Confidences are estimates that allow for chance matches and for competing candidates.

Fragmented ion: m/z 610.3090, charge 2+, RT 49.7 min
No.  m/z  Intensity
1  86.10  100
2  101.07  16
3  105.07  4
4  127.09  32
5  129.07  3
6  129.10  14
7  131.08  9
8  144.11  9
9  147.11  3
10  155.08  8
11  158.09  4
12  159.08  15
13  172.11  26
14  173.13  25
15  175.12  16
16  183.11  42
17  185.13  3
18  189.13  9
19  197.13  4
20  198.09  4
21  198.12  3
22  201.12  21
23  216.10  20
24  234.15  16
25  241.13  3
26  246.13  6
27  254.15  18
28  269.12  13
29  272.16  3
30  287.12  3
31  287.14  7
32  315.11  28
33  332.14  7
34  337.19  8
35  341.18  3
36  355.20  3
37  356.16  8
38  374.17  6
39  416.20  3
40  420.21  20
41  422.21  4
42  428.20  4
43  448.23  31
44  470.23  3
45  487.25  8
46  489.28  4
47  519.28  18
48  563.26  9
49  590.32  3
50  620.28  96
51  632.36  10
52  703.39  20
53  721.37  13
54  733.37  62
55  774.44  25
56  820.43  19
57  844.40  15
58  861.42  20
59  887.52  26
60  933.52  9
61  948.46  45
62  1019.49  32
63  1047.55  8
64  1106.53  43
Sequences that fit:
* ISASQLGDC[Carbamidomethyl]LR | 99%
PTMs: carbamidomethylation on C9 | Formula: C49H86N16O18S | Calculated monoisotopic mass: 1218.6027 Da | Cleavages seen: 9 of 10 | Protein: EF-hand domain-containing protein (DPMN_078217, A0A9D4BQB1) | Position in protein: 27-37 | Organism: Dreissena polymorpha | Stretches of unproven order: C9-L10
Ion assignments: 86.10 is imm(L/I) | 101.07 is imm(Q) | 131.08 is int(SA-CO) | 158.09 is y1-NH3 | 159.08 is int(SA) | 173.13 is a2 | 175.12 is y1 | 183.11 is b2-H2O | 201.12 is b2 | 254.15 is b3-H2O | 272.16 is b3 | 341.18 is b4-H2O | 374.17 is int(SASQ) | 422.21 is y7-H2O^2 | 448.23 is y3 | 470.23 is b5-NH3 | 487.25 is b5 | 563.26 is y4 | 620.28 is y5 | 733.37 is y6 | 844.40 is y7-NH3 | 861.42 is y7 | 948.46 is y8 | 1019.49 is y9 | 1106.53 is y10
Likely interfering peptide: GASAIVMTGGLSR (2+, m/z 610.33): 129.07 is b2 | 216.10 is b3 | 489.28 is y5 | 590.32 is y6 | 721.37 is y7 | 820.43 is y8

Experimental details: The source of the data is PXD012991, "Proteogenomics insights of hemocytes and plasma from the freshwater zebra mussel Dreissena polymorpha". Derived from Dreissena polymorpha. Digestion enzyme: trypsin. The data come from Q Exactive.